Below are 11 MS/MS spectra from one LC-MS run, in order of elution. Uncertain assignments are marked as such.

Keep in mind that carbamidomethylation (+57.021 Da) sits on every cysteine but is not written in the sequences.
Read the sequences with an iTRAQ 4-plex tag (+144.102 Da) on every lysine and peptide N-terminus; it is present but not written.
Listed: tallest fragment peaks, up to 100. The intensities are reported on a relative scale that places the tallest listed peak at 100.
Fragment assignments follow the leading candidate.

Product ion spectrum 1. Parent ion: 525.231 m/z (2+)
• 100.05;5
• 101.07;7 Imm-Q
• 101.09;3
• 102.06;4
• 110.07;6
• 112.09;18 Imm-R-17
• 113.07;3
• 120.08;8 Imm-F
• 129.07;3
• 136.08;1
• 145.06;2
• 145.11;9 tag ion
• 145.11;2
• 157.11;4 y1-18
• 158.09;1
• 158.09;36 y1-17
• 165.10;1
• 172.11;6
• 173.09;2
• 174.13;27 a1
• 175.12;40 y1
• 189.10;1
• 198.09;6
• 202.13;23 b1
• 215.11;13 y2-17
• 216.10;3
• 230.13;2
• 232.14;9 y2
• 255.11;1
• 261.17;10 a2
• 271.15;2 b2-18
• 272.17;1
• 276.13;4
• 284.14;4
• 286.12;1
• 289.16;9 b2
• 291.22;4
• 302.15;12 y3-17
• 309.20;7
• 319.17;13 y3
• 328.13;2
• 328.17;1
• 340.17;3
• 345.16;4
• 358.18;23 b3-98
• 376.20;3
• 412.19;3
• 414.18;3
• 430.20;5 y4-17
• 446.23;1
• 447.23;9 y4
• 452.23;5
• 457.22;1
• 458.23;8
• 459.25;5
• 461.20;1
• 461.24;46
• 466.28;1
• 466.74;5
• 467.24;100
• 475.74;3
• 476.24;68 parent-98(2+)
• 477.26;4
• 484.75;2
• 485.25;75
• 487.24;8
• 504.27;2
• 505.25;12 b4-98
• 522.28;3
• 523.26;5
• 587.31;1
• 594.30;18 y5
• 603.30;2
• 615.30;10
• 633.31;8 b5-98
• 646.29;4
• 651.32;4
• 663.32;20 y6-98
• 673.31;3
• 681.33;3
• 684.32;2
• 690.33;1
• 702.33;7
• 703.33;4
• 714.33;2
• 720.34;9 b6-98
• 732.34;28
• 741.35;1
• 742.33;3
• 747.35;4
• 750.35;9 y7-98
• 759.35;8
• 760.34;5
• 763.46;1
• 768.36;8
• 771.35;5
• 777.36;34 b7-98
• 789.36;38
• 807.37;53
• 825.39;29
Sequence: GSS(ph)FQSGR
Confidence: confident
Observed mass: 1048.447 Da

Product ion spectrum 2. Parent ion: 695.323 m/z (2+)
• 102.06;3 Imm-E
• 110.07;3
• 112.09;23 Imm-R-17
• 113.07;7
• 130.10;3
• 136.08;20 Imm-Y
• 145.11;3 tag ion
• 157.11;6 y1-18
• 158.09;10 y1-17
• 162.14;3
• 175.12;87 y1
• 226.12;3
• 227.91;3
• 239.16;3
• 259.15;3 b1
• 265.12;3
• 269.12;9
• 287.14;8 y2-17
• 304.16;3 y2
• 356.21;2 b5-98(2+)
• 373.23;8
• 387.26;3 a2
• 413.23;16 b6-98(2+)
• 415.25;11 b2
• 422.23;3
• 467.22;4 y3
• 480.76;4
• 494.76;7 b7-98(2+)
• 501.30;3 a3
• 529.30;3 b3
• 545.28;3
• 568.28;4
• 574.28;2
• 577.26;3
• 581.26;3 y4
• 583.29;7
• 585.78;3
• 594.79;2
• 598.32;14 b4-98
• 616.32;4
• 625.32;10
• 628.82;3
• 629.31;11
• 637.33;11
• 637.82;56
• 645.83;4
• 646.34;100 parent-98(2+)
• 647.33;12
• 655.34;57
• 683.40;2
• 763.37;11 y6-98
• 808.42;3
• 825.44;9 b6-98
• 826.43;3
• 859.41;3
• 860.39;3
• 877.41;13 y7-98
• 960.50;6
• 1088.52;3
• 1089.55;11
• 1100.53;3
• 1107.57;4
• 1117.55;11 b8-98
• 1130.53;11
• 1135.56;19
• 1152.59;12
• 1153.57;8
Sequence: NRNS(ph)INYER
Confidence: confident
Observed mass: 1388.631 Da

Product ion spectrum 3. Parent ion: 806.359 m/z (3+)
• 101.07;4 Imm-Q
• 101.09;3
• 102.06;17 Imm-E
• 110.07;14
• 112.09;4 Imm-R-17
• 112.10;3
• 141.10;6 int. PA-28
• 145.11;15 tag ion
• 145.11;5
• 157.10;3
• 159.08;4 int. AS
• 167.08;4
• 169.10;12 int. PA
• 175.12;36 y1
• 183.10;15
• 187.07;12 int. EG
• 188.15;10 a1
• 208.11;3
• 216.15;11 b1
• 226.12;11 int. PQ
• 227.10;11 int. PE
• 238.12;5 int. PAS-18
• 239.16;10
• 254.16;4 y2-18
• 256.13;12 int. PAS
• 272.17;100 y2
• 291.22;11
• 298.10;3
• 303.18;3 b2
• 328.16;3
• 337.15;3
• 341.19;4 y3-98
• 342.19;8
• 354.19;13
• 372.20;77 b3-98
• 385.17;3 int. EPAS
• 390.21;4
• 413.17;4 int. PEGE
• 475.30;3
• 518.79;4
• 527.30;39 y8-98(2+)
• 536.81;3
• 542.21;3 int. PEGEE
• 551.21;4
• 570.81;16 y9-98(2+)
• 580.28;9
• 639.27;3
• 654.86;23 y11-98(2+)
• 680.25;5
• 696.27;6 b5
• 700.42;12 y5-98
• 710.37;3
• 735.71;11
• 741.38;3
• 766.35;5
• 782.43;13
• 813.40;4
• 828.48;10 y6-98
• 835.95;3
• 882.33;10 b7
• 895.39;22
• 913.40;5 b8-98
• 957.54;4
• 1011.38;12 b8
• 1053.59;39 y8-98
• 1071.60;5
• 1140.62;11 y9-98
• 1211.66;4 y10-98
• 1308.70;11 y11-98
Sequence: ASS(ph)PEGEEPASPQQSKS(ph)PR
Confidence: fairly confident
Observed mass: 2416.055 Da

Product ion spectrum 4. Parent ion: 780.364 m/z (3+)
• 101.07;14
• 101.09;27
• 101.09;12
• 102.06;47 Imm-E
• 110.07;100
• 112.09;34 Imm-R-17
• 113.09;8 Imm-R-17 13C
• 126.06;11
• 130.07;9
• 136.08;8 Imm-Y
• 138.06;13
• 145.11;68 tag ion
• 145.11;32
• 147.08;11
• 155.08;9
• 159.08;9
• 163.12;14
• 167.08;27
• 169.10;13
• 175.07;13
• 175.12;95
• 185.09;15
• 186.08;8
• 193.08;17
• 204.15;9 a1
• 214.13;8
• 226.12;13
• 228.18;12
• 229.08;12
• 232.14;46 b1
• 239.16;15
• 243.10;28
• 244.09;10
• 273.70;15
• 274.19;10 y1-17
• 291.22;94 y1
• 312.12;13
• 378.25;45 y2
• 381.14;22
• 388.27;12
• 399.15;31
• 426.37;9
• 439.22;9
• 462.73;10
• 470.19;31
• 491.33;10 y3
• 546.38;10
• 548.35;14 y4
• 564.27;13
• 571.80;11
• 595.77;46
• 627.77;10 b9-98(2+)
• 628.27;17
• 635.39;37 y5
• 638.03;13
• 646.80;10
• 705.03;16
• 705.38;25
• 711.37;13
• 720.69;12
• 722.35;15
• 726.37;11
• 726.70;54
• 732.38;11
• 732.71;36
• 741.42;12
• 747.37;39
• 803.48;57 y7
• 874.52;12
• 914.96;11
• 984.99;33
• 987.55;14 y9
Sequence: SM(ox)YENRPM(ox)S(ph)PSPASGLSK
Confidence: tentative
Alternative assignments: S(ph)M(ox)YENRPM(ox)SPSPASGLSK (doubtful); SM(ox)Y(ph)ENRPM(ox)SPSPASGLSK (doubtful)
Same sequence; the site is what is uncertain.
Observed mass: 2338.070 Da

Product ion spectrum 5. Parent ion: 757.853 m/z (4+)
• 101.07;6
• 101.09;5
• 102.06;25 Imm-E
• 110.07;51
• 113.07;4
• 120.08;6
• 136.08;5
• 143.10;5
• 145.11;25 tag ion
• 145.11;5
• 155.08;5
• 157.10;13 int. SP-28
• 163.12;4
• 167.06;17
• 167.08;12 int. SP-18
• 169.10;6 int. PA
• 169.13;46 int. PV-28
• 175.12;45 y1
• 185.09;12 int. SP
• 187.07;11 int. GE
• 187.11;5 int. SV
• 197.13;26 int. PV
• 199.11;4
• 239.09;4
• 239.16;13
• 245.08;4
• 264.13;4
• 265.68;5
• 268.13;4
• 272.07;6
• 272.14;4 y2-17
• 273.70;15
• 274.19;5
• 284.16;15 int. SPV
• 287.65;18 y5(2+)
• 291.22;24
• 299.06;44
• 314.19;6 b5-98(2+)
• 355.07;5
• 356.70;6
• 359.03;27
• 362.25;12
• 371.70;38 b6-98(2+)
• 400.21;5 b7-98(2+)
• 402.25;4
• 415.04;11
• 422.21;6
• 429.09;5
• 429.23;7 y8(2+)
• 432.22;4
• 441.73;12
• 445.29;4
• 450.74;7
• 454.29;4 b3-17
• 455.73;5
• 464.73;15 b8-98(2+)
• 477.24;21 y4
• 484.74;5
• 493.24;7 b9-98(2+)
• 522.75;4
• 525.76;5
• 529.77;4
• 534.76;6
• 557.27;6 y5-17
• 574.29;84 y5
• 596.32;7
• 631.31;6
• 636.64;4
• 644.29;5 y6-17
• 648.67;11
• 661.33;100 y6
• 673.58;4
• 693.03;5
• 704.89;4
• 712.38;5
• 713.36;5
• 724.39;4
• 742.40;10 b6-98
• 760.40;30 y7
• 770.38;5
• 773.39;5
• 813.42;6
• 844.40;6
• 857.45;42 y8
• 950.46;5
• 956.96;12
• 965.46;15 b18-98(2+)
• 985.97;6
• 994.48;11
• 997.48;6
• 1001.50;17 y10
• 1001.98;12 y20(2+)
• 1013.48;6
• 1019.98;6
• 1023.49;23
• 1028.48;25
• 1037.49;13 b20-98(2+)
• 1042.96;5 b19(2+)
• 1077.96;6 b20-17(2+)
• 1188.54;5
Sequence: VRASS(ph)DGEGTMSRPASVDGSPVSPSTNR
Confidence: tentative
Alternative assignments: VRAS(ph)SDGEGTMSRPASVDGSPVSPSTNR (tentative)
Same sequence; the site is what is uncertain.
Observed mass: 3027.383 Da

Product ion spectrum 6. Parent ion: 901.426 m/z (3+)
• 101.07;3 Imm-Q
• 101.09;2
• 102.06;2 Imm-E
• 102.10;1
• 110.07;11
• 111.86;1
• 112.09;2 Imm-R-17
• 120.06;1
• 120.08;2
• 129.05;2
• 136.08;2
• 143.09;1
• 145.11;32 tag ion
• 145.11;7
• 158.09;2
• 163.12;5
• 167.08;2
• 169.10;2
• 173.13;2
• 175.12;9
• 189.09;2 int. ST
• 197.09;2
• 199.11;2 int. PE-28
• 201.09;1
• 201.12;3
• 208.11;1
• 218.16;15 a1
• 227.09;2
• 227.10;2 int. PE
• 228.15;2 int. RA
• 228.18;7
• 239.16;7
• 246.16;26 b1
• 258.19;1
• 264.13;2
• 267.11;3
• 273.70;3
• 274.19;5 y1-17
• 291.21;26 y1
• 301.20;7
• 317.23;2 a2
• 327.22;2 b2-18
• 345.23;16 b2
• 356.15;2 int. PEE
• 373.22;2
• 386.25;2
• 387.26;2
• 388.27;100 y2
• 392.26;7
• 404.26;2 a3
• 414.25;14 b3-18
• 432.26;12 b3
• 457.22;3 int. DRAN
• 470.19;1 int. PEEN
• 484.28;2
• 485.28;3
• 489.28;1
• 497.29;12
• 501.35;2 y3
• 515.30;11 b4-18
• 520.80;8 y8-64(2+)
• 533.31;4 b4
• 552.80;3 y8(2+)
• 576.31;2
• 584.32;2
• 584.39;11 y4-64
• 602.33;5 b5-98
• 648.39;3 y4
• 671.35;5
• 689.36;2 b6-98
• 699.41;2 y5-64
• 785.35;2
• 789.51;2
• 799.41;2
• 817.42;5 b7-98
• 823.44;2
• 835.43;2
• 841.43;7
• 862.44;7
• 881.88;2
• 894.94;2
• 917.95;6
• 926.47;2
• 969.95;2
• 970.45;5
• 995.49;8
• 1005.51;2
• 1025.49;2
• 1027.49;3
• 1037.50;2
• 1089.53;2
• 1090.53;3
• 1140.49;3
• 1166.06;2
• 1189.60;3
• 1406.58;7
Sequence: TVSTS(ph)SQPEENVDRANDM(ox)LPK
Confidence: tentative
Alternative assignments: TVSTSS(ph)QPEENVDRANDM(ox)LPK (doubtful)
Same sequence; the site is what is uncertain.
Observed mass: 2701.256 Da

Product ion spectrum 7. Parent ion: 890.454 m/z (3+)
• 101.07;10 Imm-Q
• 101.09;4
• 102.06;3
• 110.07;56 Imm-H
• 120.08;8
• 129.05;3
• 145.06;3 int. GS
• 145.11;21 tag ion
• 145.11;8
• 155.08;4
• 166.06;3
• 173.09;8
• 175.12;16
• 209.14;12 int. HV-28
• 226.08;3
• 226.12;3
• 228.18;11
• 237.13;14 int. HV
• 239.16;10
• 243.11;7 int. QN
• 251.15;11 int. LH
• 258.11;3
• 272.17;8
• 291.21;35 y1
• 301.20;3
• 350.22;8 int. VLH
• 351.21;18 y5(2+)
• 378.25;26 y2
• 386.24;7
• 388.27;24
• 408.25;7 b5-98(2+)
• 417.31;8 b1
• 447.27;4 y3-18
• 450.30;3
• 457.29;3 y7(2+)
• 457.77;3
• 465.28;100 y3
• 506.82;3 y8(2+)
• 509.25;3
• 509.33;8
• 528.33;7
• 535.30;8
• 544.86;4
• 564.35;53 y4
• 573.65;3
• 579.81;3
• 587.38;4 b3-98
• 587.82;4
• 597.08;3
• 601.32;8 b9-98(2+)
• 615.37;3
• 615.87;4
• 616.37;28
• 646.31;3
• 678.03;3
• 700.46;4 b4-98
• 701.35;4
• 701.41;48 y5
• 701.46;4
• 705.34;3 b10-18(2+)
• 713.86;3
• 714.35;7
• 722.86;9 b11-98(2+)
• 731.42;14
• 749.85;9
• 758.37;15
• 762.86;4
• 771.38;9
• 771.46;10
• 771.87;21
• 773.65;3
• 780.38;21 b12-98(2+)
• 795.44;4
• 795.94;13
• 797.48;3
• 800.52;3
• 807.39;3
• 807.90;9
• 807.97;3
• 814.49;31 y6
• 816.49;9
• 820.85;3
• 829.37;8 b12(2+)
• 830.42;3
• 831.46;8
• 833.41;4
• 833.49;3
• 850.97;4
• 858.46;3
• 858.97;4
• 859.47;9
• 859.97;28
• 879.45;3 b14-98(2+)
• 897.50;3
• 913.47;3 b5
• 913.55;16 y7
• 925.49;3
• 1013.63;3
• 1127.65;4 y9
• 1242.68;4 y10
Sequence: KTS(ph)LDGSQNQDDVVLHVSSK
Confidence: leaning
Alternative assignments: KT(ph)SLDGSQNQDDVVLHVSSK (doubtful)
Same sequence; the site is what is uncertain.
Observed mass: 2668.340 Da

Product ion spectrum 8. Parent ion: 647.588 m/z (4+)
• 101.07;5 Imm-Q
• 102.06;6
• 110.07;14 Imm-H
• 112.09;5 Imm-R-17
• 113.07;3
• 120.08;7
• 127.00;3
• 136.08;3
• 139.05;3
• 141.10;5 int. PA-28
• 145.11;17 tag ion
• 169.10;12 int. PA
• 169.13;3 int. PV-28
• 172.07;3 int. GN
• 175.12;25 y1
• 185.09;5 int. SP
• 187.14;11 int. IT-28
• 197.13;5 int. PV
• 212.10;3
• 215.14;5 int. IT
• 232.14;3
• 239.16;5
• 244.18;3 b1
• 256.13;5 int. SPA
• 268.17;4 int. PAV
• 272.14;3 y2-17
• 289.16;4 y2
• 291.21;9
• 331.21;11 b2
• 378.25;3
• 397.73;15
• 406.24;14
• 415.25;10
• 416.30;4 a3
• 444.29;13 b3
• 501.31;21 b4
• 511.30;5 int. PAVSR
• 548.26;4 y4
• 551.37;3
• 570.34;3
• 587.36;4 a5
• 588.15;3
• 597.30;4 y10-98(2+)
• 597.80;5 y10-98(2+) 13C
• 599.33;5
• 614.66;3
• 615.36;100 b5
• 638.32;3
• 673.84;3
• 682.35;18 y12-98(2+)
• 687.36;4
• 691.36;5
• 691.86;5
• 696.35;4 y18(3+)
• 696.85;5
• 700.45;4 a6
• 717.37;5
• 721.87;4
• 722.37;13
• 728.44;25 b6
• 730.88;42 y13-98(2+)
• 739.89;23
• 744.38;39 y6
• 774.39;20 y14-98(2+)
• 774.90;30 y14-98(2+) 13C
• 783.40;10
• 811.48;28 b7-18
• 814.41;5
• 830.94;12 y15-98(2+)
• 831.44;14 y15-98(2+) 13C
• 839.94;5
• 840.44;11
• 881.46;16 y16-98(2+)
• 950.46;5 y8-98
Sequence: VSIGNITLSPAVSRHS(ph)PVQMNR
Confidence: leaning
Alternative assignments: VSIGNITLS(ph)PAVSRHSPVQMNR (doubtful); VSIGNITLSPAVS(ph)RHSPVQMNR (doubtful)
Same sequence; the site is what is uncertain.
Observed mass: 2586.323 Da

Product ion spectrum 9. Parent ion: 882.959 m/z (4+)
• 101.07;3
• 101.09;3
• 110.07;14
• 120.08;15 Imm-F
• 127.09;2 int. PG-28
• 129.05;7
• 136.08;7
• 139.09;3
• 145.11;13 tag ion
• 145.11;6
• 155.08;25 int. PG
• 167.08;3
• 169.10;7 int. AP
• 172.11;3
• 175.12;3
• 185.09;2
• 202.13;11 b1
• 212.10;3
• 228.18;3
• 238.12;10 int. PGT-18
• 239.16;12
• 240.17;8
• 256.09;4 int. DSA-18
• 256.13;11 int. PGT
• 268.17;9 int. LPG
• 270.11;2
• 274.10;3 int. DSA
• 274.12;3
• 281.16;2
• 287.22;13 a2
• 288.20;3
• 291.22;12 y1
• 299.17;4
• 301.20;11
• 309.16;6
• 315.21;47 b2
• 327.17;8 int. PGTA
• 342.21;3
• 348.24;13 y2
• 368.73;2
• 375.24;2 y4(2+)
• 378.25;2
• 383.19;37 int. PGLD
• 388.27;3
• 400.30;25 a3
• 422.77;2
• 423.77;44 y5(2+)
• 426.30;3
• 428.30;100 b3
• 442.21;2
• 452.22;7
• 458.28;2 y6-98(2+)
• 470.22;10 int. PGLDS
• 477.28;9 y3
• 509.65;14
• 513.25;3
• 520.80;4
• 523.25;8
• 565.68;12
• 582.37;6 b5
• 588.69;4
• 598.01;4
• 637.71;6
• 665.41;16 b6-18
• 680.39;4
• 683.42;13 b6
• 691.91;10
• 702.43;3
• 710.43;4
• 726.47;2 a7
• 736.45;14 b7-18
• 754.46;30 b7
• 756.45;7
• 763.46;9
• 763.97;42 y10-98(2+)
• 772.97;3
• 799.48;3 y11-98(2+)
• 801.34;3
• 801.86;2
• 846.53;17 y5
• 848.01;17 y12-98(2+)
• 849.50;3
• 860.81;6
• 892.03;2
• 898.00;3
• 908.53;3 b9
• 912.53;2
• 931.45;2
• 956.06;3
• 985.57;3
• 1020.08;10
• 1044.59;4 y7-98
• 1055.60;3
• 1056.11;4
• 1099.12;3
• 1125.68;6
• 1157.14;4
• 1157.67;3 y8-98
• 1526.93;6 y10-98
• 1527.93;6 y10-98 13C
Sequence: GLLPGTAPGLDSAAGFS(ph)PAPKLES(ph)PKEGK
Confidence: leaning
Alternative assignments: GLLPGTAPGLDS(ph)AAGFSPAPKLES(ph)PKEGK (doubtful)
Same sequence; the site is what is uncertain.
Observed mass: 3527.807 Da

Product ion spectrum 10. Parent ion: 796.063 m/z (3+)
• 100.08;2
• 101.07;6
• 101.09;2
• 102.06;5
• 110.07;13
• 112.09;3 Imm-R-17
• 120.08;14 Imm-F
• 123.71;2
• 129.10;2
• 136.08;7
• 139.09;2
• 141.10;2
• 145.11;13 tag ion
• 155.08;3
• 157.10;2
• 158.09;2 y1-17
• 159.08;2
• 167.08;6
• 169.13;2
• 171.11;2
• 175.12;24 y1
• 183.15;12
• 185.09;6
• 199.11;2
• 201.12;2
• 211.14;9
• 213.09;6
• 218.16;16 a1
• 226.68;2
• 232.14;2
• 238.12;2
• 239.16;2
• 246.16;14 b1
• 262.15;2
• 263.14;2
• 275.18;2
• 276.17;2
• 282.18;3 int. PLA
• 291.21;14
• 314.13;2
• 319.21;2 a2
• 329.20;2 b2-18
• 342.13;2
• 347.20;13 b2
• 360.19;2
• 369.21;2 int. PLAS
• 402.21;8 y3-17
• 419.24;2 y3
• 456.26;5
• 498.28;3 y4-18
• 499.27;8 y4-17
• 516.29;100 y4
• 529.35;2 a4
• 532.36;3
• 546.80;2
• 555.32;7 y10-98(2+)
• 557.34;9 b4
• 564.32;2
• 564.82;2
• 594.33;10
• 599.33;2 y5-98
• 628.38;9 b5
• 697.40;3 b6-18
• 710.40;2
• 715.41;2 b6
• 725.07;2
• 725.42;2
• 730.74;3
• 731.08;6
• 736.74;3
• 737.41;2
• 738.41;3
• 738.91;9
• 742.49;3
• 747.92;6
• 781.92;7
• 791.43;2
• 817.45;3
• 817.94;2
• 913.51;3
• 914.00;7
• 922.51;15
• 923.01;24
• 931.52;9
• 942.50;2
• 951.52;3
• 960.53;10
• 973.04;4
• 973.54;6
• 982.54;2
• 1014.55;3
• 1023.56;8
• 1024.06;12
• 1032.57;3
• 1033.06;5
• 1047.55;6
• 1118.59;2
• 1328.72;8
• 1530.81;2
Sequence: TTPLASPSLS(ph)PGRSLT(ph)PPFR
Confidence: doubtful
Alternative assignments: TTPLASPS(ph)LS(ph)PGRSLTPPFR (doubtful); TTPLASPS(ph)LSPGRSLT(ph)PPFR (doubtful)
Same sequence; the site is what is uncertain.
Observed mass: 2385.167 Da

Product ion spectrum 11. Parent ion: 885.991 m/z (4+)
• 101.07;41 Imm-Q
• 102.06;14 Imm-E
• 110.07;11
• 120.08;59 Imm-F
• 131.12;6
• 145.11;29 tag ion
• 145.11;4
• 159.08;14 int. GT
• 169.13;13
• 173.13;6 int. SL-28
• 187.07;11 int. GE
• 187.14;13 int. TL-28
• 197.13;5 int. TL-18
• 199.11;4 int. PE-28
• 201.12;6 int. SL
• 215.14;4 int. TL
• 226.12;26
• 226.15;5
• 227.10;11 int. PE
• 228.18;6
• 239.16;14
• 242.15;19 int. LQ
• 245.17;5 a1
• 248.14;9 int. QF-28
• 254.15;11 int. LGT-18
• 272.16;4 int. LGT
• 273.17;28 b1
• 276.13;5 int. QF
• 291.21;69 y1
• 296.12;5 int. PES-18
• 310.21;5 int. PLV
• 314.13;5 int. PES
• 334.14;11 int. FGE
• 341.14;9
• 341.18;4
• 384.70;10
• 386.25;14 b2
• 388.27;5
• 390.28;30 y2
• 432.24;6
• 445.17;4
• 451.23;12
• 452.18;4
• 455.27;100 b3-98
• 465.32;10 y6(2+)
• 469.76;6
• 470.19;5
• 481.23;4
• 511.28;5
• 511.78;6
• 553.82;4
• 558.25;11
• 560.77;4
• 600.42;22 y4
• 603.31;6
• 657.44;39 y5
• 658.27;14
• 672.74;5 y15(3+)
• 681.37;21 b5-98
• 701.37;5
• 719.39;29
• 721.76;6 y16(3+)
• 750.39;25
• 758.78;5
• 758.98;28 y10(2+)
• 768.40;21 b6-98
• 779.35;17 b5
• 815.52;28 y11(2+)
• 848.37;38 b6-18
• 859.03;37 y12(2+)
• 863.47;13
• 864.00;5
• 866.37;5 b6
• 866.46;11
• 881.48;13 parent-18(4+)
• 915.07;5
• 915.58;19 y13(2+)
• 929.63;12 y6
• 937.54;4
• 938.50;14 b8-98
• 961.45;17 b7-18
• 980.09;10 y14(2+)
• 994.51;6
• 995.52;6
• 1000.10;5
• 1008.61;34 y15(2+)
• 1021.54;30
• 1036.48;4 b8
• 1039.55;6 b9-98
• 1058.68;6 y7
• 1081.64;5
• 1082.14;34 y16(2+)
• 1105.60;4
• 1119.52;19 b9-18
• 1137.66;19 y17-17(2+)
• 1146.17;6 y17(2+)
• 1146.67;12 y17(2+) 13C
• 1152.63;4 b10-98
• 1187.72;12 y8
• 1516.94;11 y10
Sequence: QLS(ph)PESLGTLQFGELSLGKEEKGPLVK
Confidence: confident
Observed mass: 3539.935 Da

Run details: The sample analysed here came from Mus musculus. Experimental condition: material: primary astrocytes; extract: singly phosphorylated peptides; fraction: 2. The proteins were cleaved with trypsin. The data come from Q Exactive.